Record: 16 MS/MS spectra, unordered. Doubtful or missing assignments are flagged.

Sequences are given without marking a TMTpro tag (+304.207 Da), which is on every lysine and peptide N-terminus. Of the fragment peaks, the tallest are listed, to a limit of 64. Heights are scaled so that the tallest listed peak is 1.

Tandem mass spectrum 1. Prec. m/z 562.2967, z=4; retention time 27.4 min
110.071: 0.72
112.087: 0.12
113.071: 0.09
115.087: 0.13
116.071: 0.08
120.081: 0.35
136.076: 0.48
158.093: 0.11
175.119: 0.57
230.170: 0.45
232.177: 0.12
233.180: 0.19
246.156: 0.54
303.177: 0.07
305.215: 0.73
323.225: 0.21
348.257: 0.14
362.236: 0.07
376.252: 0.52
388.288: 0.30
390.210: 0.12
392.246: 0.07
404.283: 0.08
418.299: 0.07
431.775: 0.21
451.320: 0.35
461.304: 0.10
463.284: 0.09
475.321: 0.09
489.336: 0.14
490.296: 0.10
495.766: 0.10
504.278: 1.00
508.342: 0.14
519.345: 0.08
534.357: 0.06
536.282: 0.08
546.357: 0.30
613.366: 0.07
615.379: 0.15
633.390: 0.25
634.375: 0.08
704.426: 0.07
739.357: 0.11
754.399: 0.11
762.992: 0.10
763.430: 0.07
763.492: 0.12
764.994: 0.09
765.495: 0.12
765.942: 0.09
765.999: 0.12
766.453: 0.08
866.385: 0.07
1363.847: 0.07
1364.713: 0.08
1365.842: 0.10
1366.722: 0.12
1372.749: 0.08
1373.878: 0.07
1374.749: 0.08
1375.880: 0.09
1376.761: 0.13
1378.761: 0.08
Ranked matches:
- ALGSAQYEDPRNLHSAGR: 0.99
Assigned peaks: [(175.119, "y_1"), (303.177, "y_3"), (390.210, "y_4"), (754.399, "y_7"), (504.278, "y_9++"), (376.252, "b_1"), (489.336, "b_2"), (546.357, "b_3"), (633.390, "b_4"), (704.426, "b_5"), (158.093, "y_1-NH3"), (495.766, "y_9-NH3++"), (615.379, "b_4-H2O"), (348.257, "a_1"), (110.071, "imm H"), (112.087, "imm R-NH3"), (136.076, "imm Y"), (305.215, "cleaved tag")]

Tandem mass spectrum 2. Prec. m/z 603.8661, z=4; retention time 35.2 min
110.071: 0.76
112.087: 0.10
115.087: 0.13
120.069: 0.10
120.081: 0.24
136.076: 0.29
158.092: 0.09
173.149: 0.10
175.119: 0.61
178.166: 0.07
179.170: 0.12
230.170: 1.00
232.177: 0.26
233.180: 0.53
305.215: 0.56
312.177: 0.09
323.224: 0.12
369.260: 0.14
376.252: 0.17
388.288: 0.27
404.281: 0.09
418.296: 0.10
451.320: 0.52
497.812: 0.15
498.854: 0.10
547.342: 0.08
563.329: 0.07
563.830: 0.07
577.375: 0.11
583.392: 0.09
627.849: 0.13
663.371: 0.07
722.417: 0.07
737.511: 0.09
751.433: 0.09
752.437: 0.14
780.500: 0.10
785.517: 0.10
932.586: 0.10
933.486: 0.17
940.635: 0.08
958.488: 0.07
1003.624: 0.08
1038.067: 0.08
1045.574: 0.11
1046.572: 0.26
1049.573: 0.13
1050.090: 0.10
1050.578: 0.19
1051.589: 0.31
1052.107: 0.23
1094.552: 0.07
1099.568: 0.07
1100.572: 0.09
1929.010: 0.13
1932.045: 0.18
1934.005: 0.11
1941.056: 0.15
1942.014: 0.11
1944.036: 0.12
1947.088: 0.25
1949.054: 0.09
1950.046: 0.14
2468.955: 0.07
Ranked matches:
- KQEMEAFGKK: 0.90
Assigned peaks: [(451.320, "y_1"), (940.635, "y_3"), (737.511, "b_1"), (369.260, "b_1++"), (497.812, "b_3++"), (563.329, "b_4++"), (627.849, "b_5++"), (663.371, "b_6++"), (120.081, "imm F"), (305.215, "cleaved tag"), (563.830, "b_4++ M+1")]

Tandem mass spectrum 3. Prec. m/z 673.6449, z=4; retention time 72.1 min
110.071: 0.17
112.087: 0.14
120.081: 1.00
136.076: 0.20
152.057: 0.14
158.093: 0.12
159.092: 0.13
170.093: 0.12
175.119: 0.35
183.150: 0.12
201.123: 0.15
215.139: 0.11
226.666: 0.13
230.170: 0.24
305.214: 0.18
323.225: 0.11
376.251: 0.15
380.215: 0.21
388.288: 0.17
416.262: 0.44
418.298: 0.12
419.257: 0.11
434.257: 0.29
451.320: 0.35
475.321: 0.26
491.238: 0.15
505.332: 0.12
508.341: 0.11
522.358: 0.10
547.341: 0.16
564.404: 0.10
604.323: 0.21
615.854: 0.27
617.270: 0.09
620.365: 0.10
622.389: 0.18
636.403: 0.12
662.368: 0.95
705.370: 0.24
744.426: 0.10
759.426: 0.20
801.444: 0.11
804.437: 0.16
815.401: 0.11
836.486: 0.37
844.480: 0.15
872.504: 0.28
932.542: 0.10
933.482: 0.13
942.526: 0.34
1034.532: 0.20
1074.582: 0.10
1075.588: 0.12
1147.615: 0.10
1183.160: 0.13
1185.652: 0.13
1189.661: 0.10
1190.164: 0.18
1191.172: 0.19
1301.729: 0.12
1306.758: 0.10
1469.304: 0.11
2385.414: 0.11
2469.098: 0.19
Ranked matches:
- EVERVVVDALSGLKGDLAGR: 0.90
Assigned peaks: [(175.119, "y_1"), (416.262, "y_4"), (434.257, "b_1"), (662.368, "b_3"), (615.854, "b_8++"), (1301.729, "b_9"), (836.486, "b_13++"), (158.093, "y_1-NH3"), (801.444, "b_4-NH3"), (505.332, "a_2"), (112.087, "imm R-NH3"), (305.214, "cleaved tag")]

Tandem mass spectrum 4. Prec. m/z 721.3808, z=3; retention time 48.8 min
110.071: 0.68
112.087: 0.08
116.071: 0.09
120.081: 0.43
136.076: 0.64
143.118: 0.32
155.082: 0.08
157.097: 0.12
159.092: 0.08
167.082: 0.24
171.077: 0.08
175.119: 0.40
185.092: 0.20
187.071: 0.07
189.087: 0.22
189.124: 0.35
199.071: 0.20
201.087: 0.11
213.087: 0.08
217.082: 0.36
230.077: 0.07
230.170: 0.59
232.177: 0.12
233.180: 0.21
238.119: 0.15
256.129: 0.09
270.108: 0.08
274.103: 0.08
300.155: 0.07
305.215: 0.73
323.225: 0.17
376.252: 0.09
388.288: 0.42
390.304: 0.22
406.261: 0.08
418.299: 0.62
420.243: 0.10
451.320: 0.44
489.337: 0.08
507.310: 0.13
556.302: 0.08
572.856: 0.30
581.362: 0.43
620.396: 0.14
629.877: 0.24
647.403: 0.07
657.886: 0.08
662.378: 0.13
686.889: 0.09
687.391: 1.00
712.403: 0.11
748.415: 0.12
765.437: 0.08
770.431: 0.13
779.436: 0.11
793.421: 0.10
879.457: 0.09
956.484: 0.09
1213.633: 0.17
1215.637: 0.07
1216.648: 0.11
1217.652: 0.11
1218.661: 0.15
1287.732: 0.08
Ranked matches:
- IYMKNDPSAESEGL: 0.99
Assigned peaks: [(189.124, "y_2"), (418.299, "b_1"), (581.362, "b_2"), (712.403, "b_3"), (572.856, "b_4++"), (629.877, "b_5++"), (687.391, "b_6++"), (779.436, "b_8++"), (300.155, "y_3-H2O"), (770.431, "b_8-H2O++"), (390.304, "a_1"), (238.119, "internal PSA-H2O"), (256.129, "internal PSA"), (274.103, "internal SEG"), (662.378, "internal KND"), (793.421, "internal MKND"), (136.076, "imm Y"), (305.215, "cleaved tag")]

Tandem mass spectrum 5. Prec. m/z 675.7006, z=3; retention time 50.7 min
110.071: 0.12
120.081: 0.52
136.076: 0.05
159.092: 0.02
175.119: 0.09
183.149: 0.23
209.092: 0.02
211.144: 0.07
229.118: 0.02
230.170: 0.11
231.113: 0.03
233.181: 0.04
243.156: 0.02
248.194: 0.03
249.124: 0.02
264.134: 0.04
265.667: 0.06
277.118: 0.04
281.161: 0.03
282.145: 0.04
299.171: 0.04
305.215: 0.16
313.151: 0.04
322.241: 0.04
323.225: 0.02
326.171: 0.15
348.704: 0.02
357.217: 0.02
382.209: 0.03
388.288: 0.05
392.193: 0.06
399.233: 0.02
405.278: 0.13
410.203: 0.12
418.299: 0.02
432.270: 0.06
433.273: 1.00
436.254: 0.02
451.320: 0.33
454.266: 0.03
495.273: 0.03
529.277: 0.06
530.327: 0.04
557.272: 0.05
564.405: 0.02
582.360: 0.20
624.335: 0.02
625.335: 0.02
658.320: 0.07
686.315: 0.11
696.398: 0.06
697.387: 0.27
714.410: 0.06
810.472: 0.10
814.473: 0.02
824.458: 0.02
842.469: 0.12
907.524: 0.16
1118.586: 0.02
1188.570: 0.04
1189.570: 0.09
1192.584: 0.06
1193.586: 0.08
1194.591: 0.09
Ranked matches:
- QPPSQFEPLDMK: 0.99
Assigned peaks: [(451.320, "y_1"), (582.360, "y_2"), (697.387, "y_3"), (810.472, "y_4"), (907.524, "y_5"), (454.266, "y_5++"), (433.273, "b_1"), (530.327, "b_2"), (714.410, "b_4"), (842.469, "b_5"), (1118.586, "b_7"), (696.398, "b_4-H2O"), (824.458, "b_5-H2O"), (405.278, "a_1"), (814.473, "a_5"), (183.149, "internal PL-CO"), (211.144, "internal PL"), (229.118, "internal LD"), (249.124, "internal FE-CO"), (264.134, "internal PPS-H2O"), (277.118, "internal FE"), (282.145, "internal PPS"), (313.151, "internal PSQ"), (326.171, "internal PLD"), (410.203, "internal PPSQ"), (557.272, "internal PPSQF"), (686.315, "internal PPSQFE"), (120.081, "imm F"), (305.215, "cleaved tag")]

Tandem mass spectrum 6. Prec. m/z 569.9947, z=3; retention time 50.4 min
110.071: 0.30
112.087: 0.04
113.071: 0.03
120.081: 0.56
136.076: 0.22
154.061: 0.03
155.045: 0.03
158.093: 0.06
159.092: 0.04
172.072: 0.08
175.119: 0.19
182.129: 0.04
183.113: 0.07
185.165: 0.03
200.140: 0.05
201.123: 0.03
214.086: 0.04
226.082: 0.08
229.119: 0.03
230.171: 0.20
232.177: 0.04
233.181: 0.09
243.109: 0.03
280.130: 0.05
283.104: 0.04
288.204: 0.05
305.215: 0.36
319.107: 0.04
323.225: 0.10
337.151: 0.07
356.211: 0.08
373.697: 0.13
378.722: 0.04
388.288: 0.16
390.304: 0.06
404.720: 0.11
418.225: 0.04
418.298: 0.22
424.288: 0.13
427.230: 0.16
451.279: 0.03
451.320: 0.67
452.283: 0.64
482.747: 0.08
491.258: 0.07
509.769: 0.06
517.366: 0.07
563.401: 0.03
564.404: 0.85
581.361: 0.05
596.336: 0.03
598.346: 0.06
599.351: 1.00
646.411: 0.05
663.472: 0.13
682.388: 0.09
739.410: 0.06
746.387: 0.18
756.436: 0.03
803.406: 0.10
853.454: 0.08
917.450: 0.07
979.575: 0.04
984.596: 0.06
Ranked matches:
- FFM(+15.99)GNQVLK: 0.99
Assigned peaks: [(451.320, "y_1"), (564.404, "y_2"), (663.472, "y_3"), (452.283, "b_1"), (599.351, "b_2"), (746.387, "b_3"), (803.406, "b_4"), (917.450, "b_5"), (682.388, "b_3-CH4SO"), (739.410, "b_4-CH4SO"), (853.454, "b_5-CH4SO"), (424.288, "a_1"), (172.072, "internal GN"), (243.109, "internal NQ"), (319.107, "internal M(+15.99)GN"), (120.081, "imm F"), (305.215, "cleaved tag")]

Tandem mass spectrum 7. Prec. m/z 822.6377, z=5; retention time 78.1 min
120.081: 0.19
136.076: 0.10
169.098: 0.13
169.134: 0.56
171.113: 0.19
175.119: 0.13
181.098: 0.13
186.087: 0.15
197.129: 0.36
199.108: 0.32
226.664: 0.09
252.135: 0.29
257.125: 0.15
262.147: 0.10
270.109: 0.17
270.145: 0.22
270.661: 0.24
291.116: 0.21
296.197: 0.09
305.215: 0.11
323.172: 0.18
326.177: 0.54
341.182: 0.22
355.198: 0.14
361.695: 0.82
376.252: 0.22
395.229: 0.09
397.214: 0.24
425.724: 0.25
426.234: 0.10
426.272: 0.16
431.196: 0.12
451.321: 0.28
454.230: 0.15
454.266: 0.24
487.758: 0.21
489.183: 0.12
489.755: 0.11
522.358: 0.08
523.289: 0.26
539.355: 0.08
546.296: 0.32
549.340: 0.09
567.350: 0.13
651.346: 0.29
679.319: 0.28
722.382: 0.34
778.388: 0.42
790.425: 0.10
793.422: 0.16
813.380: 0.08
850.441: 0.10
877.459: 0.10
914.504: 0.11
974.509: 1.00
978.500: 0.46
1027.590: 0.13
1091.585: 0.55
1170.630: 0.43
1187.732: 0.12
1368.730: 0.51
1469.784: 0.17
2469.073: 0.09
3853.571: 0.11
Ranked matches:
- AM(+15.99)QAAGQIPATALLPTMTPDGLAVTPTPVPVVGSQMTR: 0.90
Assigned peaks: [(175.119, "y_1"), (679.319, "y_6"), (778.388, "y_7"), (877.459, "y_8"), (974.509, "y_9"), (487.758, "y_9++"), (1170.630, "y_11"), (1368.730, "y_13"), (1469.784, "y_14"), (376.252, "b_1"), (523.289, "b_2"), (651.346, "b_3"), (722.382, "b_4"), (793.422, "b_5"), (850.441, "b_6"), (978.500, "b_7"), (1091.585, "b_8"), (914.504, "b_7-CH4SO"), (1027.590, "b_8-CH4SO"), (252.135, "internal PAT-H2O"), (257.125, "internal AGQ"), (270.109, "internal PDG"), (270.145, "internal PAT"), (296.197, "internal VPV"), (341.182, "internal PATA"), (395.229, "internal PTPV"), (431.196, "internal PTMT"), (454.230, "internal PDGLA"), (454.266, "internal PATAL"), (549.340, "internal PVPVVG"), (567.350, "internal PATALL"), (305.215, "cleaved tag")]

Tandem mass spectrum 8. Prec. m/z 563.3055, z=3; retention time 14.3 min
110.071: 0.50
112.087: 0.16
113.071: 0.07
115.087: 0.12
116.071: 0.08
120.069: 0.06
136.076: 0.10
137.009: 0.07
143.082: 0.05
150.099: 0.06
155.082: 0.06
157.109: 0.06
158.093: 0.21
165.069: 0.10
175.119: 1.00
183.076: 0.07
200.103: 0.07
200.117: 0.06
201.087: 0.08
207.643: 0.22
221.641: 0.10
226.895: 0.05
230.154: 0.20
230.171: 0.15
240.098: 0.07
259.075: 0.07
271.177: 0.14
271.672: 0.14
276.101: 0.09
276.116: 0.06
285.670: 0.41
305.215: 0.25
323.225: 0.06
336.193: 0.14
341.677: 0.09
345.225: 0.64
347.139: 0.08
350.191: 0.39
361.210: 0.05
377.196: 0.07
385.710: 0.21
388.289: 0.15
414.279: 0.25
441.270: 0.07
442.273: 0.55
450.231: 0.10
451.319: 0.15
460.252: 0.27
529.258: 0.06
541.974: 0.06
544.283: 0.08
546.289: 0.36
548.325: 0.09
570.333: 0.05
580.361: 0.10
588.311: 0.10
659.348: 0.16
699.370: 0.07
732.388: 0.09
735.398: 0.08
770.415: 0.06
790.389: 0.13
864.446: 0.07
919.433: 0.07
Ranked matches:
- QHEAARQALM(+15.99)GR: 0.45
Assigned peaks: [(175.119, "y_1"), (570.333, "b_2"), (285.670, "b_2++"), (699.370, "b_3"), (350.191, "b_3++"), (770.415, "b_4"), (385.710, "b_4++"), (157.109, "y_1-H2O"), (158.093, "y_1-NH3"), (341.677, "b_3-NH3++"), (377.196, "b_4-NH3++"), (541.974, "precursor-CH4SO+++"), (110.071, "imm H"), (112.087, "imm R-NH3"), (305.215, "cleaved tag")]

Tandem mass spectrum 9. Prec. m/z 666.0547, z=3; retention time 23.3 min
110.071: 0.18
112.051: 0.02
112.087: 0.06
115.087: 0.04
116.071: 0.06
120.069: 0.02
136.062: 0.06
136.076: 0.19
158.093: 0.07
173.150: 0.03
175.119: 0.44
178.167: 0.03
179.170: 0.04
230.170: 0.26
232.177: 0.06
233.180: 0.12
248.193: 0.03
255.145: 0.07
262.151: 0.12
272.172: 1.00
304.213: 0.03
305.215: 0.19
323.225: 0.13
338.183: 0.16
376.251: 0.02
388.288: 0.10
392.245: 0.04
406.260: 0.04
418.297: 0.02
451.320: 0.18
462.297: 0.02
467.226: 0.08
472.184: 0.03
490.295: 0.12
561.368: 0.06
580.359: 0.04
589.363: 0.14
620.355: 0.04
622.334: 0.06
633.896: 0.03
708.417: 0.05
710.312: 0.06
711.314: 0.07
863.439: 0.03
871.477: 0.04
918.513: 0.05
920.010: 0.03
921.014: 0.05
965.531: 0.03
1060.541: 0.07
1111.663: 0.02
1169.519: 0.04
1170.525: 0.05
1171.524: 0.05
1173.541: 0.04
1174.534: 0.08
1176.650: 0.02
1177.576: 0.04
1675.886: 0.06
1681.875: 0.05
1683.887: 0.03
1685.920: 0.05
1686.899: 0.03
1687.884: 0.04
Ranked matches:
- TSEAKYQEK: 0.90
Assigned peaks: [(451.320, "y_1"), (580.359, "y_2"), (708.417, "y_3"), (871.477, "y_4"), (406.260, "b_1"), (622.334, "b_3"), (136.076, "imm Y"), (305.215, "cleaved tag")]

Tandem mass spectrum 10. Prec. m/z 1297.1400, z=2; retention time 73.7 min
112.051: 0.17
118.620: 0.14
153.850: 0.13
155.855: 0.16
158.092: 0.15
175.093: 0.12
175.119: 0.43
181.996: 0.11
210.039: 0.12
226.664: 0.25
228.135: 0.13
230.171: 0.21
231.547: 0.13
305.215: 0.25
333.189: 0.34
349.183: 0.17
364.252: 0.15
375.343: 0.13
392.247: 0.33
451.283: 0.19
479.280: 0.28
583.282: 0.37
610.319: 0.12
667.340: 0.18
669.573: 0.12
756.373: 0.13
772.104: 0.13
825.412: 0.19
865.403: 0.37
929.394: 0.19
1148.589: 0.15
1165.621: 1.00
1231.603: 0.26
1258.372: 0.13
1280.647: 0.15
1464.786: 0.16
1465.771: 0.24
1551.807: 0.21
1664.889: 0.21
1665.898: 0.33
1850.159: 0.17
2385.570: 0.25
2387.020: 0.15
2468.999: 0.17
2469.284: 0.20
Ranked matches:
- SSMGM(+15.99)DISAIDLINIESFSSR: 0.99
Assigned peaks: [(175.119, "y_1"), (349.183, "y_3"), (583.282, "y_5"), (825.412, "y_7"), (1165.621, "y_10"), (1280.647, "y_11"), (1551.807, "y_14"), (1664.889, "y_15"), (392.247, "b_1"), (479.280, "b_2"), (610.319, "b_3"), (667.340, "b_4"), (929.394, "b_6"), (158.092, "y_1-NH3"), (1148.589, "y_10-NH3"), (865.403, "b_6-CH4SO"), (364.252, "a_1"), (451.283, "a_2"), (228.135, "internal IN"), (305.215, "cleaved tag"), (1665.898, "y_15 M+1")]

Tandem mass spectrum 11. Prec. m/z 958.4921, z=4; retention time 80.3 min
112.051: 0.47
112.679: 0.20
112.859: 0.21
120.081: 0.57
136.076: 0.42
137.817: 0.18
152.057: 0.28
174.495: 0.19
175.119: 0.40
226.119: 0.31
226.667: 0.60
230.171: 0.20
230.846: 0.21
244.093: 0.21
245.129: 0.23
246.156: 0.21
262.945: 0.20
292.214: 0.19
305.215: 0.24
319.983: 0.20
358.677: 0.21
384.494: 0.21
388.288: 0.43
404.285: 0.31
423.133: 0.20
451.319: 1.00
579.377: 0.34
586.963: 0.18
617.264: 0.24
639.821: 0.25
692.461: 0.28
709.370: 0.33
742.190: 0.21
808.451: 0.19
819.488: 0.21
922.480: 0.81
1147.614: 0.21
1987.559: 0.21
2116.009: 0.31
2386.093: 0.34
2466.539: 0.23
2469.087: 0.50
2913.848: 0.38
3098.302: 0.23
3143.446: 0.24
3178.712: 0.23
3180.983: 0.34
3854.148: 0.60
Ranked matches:
- STSEVNPQMLQDLQAAGFDEDM(+15.99)VIQALQK: 0.80
- STSEVNPQM(+15.99)LQDLQAAGFDEDMVIQALQK: 0.05
The peaks do not settle the modification site.
Assigned peaks, assuming the first: [(451.319, "y_1"), (579.377, "y_2"), (692.461, "y_3"), (709.370, "b_4"), (922.480, "b_6"), (120.081, "imm F"), (305.215, "cleaved tag")]

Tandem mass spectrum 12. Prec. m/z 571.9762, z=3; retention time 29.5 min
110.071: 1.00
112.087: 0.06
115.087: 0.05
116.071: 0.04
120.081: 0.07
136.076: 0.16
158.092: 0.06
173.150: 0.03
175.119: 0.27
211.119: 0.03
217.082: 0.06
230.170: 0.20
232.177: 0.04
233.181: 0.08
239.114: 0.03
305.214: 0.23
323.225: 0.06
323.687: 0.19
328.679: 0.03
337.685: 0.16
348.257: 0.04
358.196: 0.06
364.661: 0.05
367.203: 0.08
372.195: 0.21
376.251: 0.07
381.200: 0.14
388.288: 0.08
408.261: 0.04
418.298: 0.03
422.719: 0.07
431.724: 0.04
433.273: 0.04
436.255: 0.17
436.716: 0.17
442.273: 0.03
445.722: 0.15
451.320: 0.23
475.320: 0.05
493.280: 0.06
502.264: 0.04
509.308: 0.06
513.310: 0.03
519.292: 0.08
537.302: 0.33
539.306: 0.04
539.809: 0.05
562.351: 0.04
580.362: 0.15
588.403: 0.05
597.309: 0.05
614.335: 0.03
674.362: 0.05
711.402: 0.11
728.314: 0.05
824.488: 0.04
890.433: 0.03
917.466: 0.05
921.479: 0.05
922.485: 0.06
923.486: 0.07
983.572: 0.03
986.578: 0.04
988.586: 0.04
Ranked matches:
- MTHSELMEK: 0.99
Assigned peaks: [(451.320, "y_1"), (580.362, "y_2"), (711.402, "y_3"), (824.488, "y_4"), (436.255, "b_1"), (537.302, "b_2"), (674.362, "b_3"), (337.685, "b_3++"), (381.200, "b_4++"), (890.433, "b_5"), (445.722, "b_5++"), (502.264, "b_6++"), (562.351, "y_2-H2O"), (519.292, "b_2-H2O"), (328.679, "b_3-H2O++"), (372.195, "b_4-H2O++"), (436.716, "b_5-H2O++"), (408.261, "a_1"), (509.308, "a_2"), (211.119, "internal TH-CO"), (217.082, "internal SE"), (239.114, "internal TH"), (110.071, "imm H"), (305.214, "cleaved tag")]

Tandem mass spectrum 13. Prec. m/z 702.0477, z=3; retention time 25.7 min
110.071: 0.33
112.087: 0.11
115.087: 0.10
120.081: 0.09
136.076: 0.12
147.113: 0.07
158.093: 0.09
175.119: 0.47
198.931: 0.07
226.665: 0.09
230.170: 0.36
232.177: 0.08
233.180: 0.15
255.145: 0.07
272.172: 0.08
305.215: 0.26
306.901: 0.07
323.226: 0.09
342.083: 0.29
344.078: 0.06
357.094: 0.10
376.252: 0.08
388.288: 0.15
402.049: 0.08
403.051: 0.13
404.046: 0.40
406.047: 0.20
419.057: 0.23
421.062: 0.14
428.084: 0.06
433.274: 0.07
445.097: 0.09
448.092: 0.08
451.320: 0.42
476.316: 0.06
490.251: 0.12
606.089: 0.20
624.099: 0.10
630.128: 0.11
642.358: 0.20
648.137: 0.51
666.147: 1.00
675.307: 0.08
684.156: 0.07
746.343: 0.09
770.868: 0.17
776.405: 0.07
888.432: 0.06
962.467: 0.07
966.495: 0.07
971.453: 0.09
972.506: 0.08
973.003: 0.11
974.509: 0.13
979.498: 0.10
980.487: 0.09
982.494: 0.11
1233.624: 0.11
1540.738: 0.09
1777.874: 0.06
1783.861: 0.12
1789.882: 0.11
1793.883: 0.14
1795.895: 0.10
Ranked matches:
- NSMRADSVSSSNIK: 0.60
Assigned peaks: [(451.320, "y_1"), (979.498, "b_6"), (490.251, "b_6++"), (1540.738, "b_12"), (770.868, "b_12++"), (776.405, "b_4-NH3"), (962.467, "b_6-NH3"), (112.087, "imm R-NH3"), (305.215, "cleaved tag")]

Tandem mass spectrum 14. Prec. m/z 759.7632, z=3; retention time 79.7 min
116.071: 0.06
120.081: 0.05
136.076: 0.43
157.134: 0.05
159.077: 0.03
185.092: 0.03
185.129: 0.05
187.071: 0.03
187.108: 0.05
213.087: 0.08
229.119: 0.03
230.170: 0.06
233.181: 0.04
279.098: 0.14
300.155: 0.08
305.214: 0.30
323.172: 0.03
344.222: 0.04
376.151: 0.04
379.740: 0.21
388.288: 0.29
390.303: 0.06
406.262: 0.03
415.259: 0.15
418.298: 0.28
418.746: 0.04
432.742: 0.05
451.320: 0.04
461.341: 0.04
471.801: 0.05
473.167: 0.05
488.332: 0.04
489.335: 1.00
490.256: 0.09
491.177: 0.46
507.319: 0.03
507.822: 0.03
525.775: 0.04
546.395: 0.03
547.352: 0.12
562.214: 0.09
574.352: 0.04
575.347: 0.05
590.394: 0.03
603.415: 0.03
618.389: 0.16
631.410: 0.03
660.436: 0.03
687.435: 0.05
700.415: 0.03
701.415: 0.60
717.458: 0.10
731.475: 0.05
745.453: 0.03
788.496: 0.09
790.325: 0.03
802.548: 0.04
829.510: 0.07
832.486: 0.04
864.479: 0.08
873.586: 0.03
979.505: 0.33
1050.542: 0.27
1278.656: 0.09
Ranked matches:
- TPALAALAALGAPGPAPTAASSP: 0.60
Assigned peaks: [(116.071, "y_1"), (406.262, "b_1"), (574.352, "b_3"), (687.435, "b_4"), (829.510, "b_6"), (185.092, "y_2-H2O"), (305.214, "cleaved tag")]

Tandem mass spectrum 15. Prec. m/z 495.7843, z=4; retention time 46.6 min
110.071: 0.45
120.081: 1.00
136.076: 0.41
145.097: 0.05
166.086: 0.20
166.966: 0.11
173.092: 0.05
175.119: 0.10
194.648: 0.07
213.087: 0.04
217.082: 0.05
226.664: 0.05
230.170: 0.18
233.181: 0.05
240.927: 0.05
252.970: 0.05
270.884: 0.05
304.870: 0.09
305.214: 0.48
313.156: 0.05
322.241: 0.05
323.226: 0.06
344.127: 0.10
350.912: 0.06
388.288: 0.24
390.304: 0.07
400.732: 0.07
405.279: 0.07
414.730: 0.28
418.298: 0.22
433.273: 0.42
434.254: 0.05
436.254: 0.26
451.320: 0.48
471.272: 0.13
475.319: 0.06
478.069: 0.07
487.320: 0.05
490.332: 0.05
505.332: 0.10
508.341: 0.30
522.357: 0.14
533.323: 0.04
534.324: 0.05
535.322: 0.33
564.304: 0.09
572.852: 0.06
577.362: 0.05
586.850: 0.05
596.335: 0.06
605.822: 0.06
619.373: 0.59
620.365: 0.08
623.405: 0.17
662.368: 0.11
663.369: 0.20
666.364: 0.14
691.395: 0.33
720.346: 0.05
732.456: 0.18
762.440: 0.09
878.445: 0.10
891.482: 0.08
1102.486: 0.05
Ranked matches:
- ISDAHLADTMIGK: 0.99
Assigned peaks: [(451.320, "y_1"), (508.341, "y_2"), (418.298, "b_1"), (505.332, "b_2"), (691.395, "b_4"), (414.730, "b_5++"), (471.272, "b_6++"), (564.304, "b_8++"), (490.332, "y_2-H2O"), (487.320, "b_2-H2O"), (605.822, "b_9-H2O++"), (390.304, "a_1"), (110.071, "imm H"), (305.214, "cleaved tag")]

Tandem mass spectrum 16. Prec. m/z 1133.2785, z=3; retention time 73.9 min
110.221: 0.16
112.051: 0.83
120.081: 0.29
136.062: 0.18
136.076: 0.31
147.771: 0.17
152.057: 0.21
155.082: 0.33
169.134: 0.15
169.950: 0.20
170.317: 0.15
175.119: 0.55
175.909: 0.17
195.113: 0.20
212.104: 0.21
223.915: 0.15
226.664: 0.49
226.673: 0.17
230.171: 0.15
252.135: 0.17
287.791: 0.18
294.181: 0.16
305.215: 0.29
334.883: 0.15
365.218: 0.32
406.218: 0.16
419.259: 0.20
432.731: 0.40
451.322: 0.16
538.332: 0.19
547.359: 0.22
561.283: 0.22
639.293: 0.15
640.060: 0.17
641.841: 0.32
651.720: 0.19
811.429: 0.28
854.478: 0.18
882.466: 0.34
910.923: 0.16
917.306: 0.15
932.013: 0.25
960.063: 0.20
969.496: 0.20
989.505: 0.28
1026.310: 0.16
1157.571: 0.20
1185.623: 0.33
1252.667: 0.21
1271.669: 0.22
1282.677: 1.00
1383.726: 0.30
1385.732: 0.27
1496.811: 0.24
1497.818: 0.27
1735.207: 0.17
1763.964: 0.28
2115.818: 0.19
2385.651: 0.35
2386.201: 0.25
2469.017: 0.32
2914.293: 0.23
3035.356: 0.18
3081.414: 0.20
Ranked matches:
- NFSGTASTSLLGPPPGLLTPPVATELSQNAR: 0.90
Assigned peaks: [(175.119, "y_1"), (989.505, "y_9"), (1185.623, "y_11"), (1282.677, "y_12"), (641.841, "y_12++"), (1496.811, "y_14"), (1763.964, "y_17"), (419.259, "b_1"), (811.429, "b_5"), (882.466, "b_6"), (969.496, "b_7"), (1157.571, "b_9"), (538.332, "a_2"), (252.135, "internal GPP"), (294.181, "internal PPV"), (365.218, "internal LGPP"), (120.081, "imm F"), (305.215, "cleaved tag"), (1497.818, "y_14 M+1")]

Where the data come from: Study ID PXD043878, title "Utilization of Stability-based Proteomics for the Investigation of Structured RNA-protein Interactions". The sample analysed here came from Homo sapiens. Sample details: strain: LNCaP; material: nuclear lysate. Protease used: trypsin. Peptides were fragmented with HCD and the spectra were recorded on Orbitrap Exploris 480.